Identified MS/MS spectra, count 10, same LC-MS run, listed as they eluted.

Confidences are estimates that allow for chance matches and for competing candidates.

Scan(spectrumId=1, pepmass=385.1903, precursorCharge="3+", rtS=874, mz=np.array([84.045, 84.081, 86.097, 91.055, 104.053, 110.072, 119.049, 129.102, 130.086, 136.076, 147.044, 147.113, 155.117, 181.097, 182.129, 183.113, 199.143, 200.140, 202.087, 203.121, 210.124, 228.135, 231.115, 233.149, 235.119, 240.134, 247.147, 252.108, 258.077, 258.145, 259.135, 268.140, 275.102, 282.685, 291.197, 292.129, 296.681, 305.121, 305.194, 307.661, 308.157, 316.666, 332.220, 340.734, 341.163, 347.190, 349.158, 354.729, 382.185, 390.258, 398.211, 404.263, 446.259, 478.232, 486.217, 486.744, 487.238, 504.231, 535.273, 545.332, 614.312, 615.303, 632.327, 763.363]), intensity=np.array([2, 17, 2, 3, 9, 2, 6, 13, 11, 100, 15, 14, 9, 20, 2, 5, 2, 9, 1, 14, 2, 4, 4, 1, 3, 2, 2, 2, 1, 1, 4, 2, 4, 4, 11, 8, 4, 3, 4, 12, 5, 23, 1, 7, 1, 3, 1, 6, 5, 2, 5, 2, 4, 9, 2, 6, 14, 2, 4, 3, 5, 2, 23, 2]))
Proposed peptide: YQVMPHNHK
Confidence in the match: 0.99
Also possible: none
Molecular formula: C51H76N16O13S
Matched intensity: 64%
Source protein: Multifunctional fusion protein (PSYICH_LOCUS15693, A0A9P0GGQ2)
Peak identities: 84.045 (immonium Q-NH3), 84.081 (immonium K-NH3), 104.053 (immonium M), 110.072 (immonium H), 129.102 (y1-H2O), 130.086 (y1-NH3), 136.076 (immonium Y), 147.113 (y1), 200.140 (internal QV-CO), 203.121 (internal VM-CO), 228.135 (internal QV), 231.115 (internal VM), 235.119 (internal PH), 252.108 (internal HN), 268.140 (y4^2), 275.102 (b2-NH3), 292.129 (b2), 308.157 (y5-NH3^2), 316.666 (y5^2), 382.185 (y6^2), 398.211 (y3), 486.217 (internal PHNH), 487.238 (y8-NH3^2), 504.231 (b8^2), 535.273 (y4), 615.303 (y5-NH3), 632.327 (y5), 763.363 (y6)

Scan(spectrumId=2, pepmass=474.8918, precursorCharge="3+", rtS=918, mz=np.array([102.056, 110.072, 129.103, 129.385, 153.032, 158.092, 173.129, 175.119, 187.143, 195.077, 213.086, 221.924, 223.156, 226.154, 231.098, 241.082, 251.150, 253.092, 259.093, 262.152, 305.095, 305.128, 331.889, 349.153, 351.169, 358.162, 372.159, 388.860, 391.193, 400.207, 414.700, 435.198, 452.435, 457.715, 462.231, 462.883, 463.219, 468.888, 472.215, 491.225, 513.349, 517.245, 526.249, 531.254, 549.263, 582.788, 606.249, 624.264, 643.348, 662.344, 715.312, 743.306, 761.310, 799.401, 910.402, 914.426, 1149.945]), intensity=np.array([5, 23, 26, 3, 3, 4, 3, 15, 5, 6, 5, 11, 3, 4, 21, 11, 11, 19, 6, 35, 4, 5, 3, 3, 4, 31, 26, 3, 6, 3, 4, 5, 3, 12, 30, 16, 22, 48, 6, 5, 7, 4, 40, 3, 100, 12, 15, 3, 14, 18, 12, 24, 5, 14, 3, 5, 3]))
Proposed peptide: EEIHDHLSAESR
Confidence in the match: 0.99
Also possible: none
Molecular formula: C58H91N19O23
Matched intensity: 73%
Source protein: Obscurin (PSYICH_LOCUS8494, A0A9P0GFX6)
Peak identities: 102.056 (a1), 110.072 (immonium H), 158.092 (y1-NH3), 175.119 (y1), 223.156 (internal IH-CO), 231.098 (a2), 241.082 (b2-H2O), 251.150 (internal IH), 253.092 (internal HD), 259.093 (b2), 262.152 (y2), 351.169 (y9^3), 372.159 (b6-H2O^2), 388.860 (y10^3), 391.193 (y3), 400.207 (y7^2), 457.715 (y8^2), 462.231 (y4), 468.888 (prec-H2O^3), 472.215 (b8-H2O^2), 491.225 (b4-H2O), 517.245 (y9-H2O^2), 526.249 (y9^2), 531.254 (y5-H2O), 549.263 (y5), 582.788 (y10^2), 606.249 (b5-H2O), 624.264 (b5), 662.344 (y6), 743.306 (b6-H2O), 761.310 (b6), 799.401 (y7), 914.426 (y8)

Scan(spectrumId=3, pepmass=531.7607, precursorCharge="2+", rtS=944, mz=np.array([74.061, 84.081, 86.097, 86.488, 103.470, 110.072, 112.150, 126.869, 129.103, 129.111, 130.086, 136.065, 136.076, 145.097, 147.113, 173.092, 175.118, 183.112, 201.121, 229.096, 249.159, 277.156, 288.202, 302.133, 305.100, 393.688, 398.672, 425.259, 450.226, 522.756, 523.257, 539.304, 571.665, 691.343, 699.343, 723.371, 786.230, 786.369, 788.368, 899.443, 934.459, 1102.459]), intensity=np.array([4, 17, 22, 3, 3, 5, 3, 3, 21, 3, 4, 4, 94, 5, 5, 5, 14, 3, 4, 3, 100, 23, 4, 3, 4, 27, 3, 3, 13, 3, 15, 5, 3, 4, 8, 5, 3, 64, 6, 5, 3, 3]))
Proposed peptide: YLSC(cam)NHIR
Confidence in the match: 0.99
Also possible: none
Molecular formula: C45H71N15O13S
Matched intensity: 76%
Source protein: Lipase domain-containing protein (PSYICH_LOCUS15414, A0A9P0GN48)
Peak identities: 86.097 (immonium L/I), 110.072 (immonium H), 136.076 (immonium Y), 175.118 (y1), 249.159 (a2), 277.156 (b2), 288.202 (y2), 393.688 (y6^2), 425.259 (y3), 450.226 (y7^2), 522.756 (prec-H2O^2), 523.257 (prec-NH3^2), 539.304 (y4), 699.343 (y5), 786.369 (y6), 899.443 (y7)

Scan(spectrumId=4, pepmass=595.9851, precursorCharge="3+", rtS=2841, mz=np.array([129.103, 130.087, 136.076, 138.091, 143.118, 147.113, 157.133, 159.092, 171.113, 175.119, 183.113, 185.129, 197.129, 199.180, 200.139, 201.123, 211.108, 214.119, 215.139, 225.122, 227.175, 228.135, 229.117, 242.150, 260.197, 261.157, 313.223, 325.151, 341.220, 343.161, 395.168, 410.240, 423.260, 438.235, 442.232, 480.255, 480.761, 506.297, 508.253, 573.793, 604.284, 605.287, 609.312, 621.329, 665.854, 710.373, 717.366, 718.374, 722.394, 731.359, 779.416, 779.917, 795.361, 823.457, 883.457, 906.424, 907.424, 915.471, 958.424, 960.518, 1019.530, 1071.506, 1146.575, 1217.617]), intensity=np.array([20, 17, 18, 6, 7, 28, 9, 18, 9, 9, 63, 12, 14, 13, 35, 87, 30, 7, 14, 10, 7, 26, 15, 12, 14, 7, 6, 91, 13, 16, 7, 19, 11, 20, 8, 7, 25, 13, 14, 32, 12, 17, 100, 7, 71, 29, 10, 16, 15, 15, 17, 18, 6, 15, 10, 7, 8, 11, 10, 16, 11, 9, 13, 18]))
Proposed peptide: IAGVMGATAVALGAYGAHR
Confidence in the match: 0.90
Also possible: none
Molecular formula: C78H128N24O22S
Matched intensity: 8%
Source protein: Transmembrane protein 256 homolog (PSYICH_LOCUS3408, A0A9P0CHF2)
Peak identities: 136.076 (immonium Y), 157.133 (a2), 175.119 (y1), 185.129 (b2), 242.150 (b3), 313.223 (a4), 341.220 (b4), 731.359 (y7), 915.471 (y9)

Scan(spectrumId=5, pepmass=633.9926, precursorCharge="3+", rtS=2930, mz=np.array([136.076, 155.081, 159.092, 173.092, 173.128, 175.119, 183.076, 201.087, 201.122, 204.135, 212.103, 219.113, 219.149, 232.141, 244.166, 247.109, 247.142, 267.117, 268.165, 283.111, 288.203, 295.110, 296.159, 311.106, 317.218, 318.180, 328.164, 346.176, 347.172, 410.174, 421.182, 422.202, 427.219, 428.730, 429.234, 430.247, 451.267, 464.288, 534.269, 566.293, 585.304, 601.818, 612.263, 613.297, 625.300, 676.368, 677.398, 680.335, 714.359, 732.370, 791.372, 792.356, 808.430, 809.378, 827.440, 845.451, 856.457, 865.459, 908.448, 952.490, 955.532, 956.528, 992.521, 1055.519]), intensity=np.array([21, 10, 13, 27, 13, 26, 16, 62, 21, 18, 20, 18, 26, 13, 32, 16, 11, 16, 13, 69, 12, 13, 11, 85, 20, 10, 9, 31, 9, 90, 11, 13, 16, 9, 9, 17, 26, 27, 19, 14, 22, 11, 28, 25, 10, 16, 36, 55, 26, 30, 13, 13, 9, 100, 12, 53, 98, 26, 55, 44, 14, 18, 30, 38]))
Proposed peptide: LPHGEPTIFVENDYLR
Confidence in the match: 0.99
Also possible: none
Molecular formula: C87H130N22O26
Matched intensity: 33%
Source protein: Ig-like domain-containing protein (PSYICH_LOCUS3602, A0A9P0CGF5)
Peak identities: 136.076 (immonium Y), 175.119 (y1), 288.203 (y2), 421.182 (internal PHGE), 451.267 (y3), 534.269 (b5), 566.293 (y4), 601.818 (b11-H2O^2), 680.335 (y5), 714.359 (b7-H2O), 732.370 (b7), 791.372 (y6-H2O), 792.356 (y6-NH3), 809.378 (y6), 827.440 (b8-H2O), 845.451 (b8), 908.448 (y7), 992.521 (b9), 1055.519 (y8)

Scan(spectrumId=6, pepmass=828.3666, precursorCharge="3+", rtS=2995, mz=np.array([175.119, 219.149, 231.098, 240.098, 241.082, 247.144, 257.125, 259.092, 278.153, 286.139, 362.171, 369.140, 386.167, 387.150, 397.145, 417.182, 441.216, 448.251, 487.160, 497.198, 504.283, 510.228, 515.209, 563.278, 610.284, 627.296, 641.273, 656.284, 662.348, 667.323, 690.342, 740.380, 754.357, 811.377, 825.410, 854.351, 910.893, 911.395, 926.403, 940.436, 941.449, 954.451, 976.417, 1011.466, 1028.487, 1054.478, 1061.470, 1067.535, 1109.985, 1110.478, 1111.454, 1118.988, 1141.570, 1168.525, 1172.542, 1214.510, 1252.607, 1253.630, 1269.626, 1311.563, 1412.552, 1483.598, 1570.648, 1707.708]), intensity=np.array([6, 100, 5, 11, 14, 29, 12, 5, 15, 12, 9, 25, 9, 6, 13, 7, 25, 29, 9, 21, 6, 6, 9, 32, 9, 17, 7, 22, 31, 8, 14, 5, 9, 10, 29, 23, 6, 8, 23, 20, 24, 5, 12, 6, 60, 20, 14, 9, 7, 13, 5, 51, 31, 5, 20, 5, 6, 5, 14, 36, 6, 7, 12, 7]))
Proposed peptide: FVDGLMIHSGDPC(cam)NDYVDTATR
Confidence in the match: 0.90
Also possible: none
Molecular formula: C105H159N29O37S2
Matched intensity: 57%
Source protein: 40S ribosomal protein S3 (PSYICH_LOCUS3492, A0A9P0G4L9)
Peak identities: 175.119 (y1), 219.149 (a2), 247.144 (b2), 286.139 (internal DGL), 362.171 (b3), 397.145 (internal HSGD), 417.182 (internal DGLM), 448.251 (y4), 487.160 (internal DPC(cam)N), 563.278 (y5), 656.284 (y11^2), 662.348 (y6), 825.410 (y7), 854.351 (y15^2), 910.893 (y16^2), 911.395 (y16^2 isotope), 940.436 (y8), 976.417 (y17^2), 1054.478 (y9), 1061.470 (y19^2), 1109.985 (y20-H2O^2), 1110.478 (y20-NH3^2), 1118.988 (y20^2), 1168.525 (y21^2), 1172.542 (b11), 1214.510 (y10), 1311.563 (y11), 1483.598 (y13), 1570.648 (y14), 1707.708 (y15)

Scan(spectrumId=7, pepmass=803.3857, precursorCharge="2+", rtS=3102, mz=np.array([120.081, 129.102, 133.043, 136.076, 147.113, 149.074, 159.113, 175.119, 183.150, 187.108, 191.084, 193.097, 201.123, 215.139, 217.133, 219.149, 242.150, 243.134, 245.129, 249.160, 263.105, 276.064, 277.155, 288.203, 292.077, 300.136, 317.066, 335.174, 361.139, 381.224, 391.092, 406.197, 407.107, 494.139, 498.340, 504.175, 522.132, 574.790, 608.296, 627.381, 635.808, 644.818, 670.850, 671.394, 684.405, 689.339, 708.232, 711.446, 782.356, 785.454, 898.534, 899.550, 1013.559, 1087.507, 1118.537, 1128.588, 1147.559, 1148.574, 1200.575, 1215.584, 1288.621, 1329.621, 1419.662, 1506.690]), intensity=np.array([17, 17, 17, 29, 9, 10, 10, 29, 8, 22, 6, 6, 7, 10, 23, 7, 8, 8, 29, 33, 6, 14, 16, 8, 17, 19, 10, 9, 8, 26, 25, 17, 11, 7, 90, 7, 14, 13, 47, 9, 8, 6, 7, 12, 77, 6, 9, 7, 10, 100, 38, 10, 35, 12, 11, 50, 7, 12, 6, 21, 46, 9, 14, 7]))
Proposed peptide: VSMC(cam)DDLTGEPLIR
Confidence in the match: 0.99
Also possible: none
Molecular formula: C66H112N18O24S2
Matched intensity: 58%
Source protein: Adenylate kinase (Ak2, A0A9P0CNT8)
Peak identities: 133.043 (immonium C(cam)), 159.113 (a2), 175.119 (y1), 187.108 (b2), 215.139 (internal LT), 276.064 (internal C(cam)D), 288.203 (y2), 292.077 (internal MC(cam)), 300.136 (b3-H2O), 391.092 (internal C(cam)DD), 407.107 (internal MC(cam)D), 494.139 (internal SMC(cam)D), 498.340 (y4), 504.175 (internal C(cam)DDL), 522.132 (internal MC(cam)DD), 627.381 (y5), 635.808 (y11-H2O^2), 644.818 (y11^2), 684.405 (y6), 708.232 (b6), 785.454 (y7), 898.534 (y8), 1013.559 (y9), 1128.588 (y10), 1288.621 (y11), 1419.662 (y12), 1506.690 (y13)

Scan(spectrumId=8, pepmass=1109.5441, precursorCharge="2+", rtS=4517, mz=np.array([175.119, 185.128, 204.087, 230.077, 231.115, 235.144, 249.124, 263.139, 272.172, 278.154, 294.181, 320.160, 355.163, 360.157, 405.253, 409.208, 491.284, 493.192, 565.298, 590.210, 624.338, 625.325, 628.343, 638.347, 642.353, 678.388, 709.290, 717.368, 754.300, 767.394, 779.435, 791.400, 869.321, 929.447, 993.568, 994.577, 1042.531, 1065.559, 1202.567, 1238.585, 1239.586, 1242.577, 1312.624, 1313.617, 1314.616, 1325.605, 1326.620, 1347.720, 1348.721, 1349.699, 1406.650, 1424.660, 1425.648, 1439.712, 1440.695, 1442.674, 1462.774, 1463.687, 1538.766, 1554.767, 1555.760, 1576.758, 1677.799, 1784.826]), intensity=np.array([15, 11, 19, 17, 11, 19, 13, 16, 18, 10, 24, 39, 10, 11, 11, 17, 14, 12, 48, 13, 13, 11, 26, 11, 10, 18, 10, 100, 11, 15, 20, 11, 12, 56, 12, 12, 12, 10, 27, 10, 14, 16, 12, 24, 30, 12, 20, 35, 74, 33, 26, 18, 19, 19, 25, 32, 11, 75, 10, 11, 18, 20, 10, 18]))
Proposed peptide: IALENTLGGFC(cam)LPDPYNAPR
Confidence in the match: 0.90
Also possible: none
Molecular formula: C99H152N26O30S
Matched intensity: 24%
Source protein: Acetyl-CoA carboxylase (PSYICH_LOCUS350, A0A9P0CJ11)
Peak identities: 175.119 (y1), 185.128 (b2), 272.172 (y2), 624.338 (b6-H2O), 625.325 (b6-NH3), 717.368 (y6), 929.447 (y8), 1042.531 (y9), 1202.567 (y10), 1406.650 (y12), 1576.758 (y14), 1677.799 (y15)

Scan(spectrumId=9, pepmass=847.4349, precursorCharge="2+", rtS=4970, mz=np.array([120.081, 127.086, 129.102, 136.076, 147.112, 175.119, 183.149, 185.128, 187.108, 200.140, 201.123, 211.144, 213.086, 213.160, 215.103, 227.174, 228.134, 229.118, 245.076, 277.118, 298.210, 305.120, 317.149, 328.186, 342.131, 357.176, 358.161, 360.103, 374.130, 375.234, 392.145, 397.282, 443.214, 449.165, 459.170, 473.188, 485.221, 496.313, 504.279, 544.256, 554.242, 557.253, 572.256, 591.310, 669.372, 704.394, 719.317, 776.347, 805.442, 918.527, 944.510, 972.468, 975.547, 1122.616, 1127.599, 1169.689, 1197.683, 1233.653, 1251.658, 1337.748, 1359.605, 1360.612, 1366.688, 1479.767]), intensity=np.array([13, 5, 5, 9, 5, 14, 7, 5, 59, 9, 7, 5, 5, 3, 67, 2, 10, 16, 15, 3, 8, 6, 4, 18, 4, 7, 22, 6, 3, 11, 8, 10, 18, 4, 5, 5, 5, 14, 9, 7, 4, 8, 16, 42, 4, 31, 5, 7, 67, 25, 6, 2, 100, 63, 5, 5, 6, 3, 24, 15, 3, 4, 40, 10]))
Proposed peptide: DVLDEFGLTISETVR
Confidence in the match: 0.99
Also possible: none
Molecular formula: C74H120N18O27
Matched intensity: 77%
Source protein: Protein takeout-like (PSYICH_LOCUS11218, A0A9P0CZE0)
Peak identities: 120.081 (immonium F), 175.119 (y1), 187.108 (a2), 201.123 (internal IS), 213.160 (internal VL), 215.103 (b2), 229.118 (internal LD), 245.076 (internal DE), 277.118 (internal EF), 328.186 (b3), 358.161 (internal LDE), 375.234 (y3), 392.145 (internal DEF), 443.214 (b4), 449.165 (internal DEFG), 504.279 (y4), 554.242 (b5-H2O), 572.256 (b5), 591.310 (y5), 704.394 (y6), 776.347 (b7), 805.442 (y7), 918.527 (y8), 972.468 (b9-H2O), 975.547 (y9), 1122.616 (y10), 1233.653 (y11-H2O), 1251.658 (y11), 1366.688 (y12), 1479.767 (y13)

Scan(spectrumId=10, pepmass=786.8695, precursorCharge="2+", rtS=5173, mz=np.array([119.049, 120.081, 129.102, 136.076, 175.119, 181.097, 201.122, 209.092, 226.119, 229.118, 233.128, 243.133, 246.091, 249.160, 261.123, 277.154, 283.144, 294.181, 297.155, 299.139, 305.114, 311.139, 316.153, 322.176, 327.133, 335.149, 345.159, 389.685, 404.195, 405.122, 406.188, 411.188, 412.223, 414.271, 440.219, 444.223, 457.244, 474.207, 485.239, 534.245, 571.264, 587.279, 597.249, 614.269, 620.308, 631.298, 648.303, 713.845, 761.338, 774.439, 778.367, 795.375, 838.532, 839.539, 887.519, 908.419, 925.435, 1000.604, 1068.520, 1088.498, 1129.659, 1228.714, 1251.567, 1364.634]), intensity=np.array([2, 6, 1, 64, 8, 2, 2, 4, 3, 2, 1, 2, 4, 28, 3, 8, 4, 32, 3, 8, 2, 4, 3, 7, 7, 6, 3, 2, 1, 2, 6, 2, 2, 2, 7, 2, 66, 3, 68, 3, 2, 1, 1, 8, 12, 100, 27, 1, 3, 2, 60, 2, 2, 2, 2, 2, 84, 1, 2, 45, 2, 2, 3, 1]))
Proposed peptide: (pyro)-QPLYYFFPQAC(cam)R
Confidence in the match: 0.99
Also possible: none
Molecular formula: C76H101N17O18S
Matched intensity: 92%
Source protein: Scavenger receptor class B member 1 (PSYICH_LOCUS8314, A0A9P0CXF2)
Peak identities: 120.081 (immonium F), 136.076 (immonium Y), 175.119 (y1), 181.097 (a2), 209.092 (b2), 226.119 (internal PQ), 249.160 (internal LY-CO), 277.154 (internal LY), 283.144 (internal YF-CO), 294.181 (a3), 297.155 (internal PQA), 299.139 (internal YY-CO), 311.139 (internal YF), 322.176 (b3), 327.133 (internal YY), 335.149 (y2), 389.685 (y6^2), 406.188 (y3), 440.219 (internal LYY), 444.223 (internal FPQA), 457.244 (a4), 485.239 (b4), 534.245 (y4), 614.269 (y5-NH3), 620.308 (a5), 631.298 (y5), 648.303 (b5), 761.338 (y6-NH3), 778.367 (y6), 795.375 (b6), 925.435 (y7), 1088.498 (y8), 1251.567 (y9), 1364.634 (y10)

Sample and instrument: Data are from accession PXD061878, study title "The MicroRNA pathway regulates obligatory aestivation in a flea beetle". This sample is of Psylliodes chrysocephalus origin. Conditions of this sample: material: whole body, adult females (pool of 4). The proteins underwent trypsin digestion. Precursors were fragmented using HCD; instrument: Q Exactive.